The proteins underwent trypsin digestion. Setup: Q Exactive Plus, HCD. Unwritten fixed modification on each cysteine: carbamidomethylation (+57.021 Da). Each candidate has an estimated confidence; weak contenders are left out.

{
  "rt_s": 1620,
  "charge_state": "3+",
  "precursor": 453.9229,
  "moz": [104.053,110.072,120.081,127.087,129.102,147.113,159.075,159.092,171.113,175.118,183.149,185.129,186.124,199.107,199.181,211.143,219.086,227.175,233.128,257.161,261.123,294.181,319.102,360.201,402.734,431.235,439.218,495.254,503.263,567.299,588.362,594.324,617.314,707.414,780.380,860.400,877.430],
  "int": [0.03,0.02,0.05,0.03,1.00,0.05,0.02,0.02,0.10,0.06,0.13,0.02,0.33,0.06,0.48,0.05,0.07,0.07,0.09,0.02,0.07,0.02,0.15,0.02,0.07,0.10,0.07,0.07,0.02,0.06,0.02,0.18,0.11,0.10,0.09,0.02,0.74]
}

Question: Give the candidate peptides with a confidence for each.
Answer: LIAGKPYWAANR
Assignment confidence: 99%
Other candidates: n/a

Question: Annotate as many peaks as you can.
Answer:
- imm. W, 159.09
- y(1), 175.12
- internal-IA, 185.13
- internal-GK, 186.12
- a(2), 199.18
- b(2), 227.18
- internal-PY-CO, 233.13
- internal-AGK, 257.16
- internal-PY, 261.12
- y(3), 360.20
- y(4), 431.24
- y(7)++, 439.22
- y(8)++, 503.26
- y(10)++, 567.30
- y(5), 617.31
- y(6), 780.38
- y(7)-NH3, 860.40
- y(7), 877.43

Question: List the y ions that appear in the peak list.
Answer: y1, y3, y4, y5, y6, y7, y8 and y10.

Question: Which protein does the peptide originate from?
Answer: Pyocin large subunit family protein (CCNA_03826, A0A0H3CE66), residues 65 to 76.